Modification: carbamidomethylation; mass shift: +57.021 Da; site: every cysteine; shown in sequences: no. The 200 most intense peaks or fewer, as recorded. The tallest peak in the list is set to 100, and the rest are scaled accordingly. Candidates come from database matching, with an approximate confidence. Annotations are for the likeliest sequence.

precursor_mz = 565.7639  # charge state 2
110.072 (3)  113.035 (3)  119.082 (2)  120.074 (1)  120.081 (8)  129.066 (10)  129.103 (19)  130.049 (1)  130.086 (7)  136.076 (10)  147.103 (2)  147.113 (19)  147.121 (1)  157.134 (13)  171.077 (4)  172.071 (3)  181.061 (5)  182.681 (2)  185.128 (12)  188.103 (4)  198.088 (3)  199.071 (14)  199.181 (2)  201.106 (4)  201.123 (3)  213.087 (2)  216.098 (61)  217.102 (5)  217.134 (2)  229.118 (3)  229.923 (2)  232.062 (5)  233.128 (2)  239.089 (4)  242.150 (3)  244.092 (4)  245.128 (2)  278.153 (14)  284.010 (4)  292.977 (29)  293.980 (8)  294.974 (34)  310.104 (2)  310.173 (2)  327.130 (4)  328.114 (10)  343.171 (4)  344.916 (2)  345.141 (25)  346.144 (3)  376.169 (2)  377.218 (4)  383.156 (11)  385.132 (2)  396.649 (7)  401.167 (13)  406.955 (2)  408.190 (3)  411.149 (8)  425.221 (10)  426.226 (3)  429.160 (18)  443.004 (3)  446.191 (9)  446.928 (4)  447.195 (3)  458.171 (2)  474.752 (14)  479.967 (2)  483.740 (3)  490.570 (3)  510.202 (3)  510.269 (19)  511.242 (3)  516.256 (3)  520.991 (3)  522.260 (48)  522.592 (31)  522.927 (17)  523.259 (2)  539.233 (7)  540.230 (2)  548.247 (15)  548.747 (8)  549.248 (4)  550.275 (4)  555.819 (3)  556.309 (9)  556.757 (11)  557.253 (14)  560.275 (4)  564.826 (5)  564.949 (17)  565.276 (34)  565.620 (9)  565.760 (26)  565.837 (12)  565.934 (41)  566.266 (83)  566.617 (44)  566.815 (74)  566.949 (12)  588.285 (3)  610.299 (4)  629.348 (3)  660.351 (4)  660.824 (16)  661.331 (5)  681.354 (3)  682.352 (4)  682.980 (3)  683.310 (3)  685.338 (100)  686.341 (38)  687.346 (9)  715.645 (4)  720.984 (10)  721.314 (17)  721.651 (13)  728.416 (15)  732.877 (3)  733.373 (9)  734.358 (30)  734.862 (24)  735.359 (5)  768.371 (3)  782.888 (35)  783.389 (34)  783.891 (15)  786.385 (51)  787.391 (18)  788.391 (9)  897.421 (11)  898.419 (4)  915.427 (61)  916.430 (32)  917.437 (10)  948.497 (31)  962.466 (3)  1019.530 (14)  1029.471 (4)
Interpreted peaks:
y1 147.11
y2 278.15
y3 425.22
y4 588.29
y5 685.34
y5^2 343.17
y6 786.39
y7 915.43
y8 1029.47
b2 216.10
b3 345.14
b4 446.19
y1-18 129.10
y1-17 130.09
y3-17 408.19
y6-18 768.37
y7-18 897.42
b2-18 198.09
b2-17 199.07
b3-18 327.13
b3-17 328.11
b4-17 429.16
a2 188.10
prec-18^2 556.76
prec-17^2 557.25
prec^2 565.76
int(NE) 244.09
int(PYFM) 539.23
imm F 120.08
imm Y 136.08
b2 iso1 217.10
b3 iso1 346.14
y3 iso1 426.23
b4 iso1 447.20
y5 iso1 686.34
y5 iso2 687.35
y6 iso1 787.39
y6 iso2 788.39
y7-18 iso1 898.42
y7 iso1 916.43
y7 iso2 917.44
Match: TNETPYFMK, very strong, 99%
Elemental formula: C51H75N11O16S | Precursor error: +1.6 ppm | Matched intensity: 38% | Backbone bonds with an ion: 8 of 8 | Residues whose order the peaks leave open: none

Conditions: Species sampled: Homo sapiens. Fragmentation by HCD.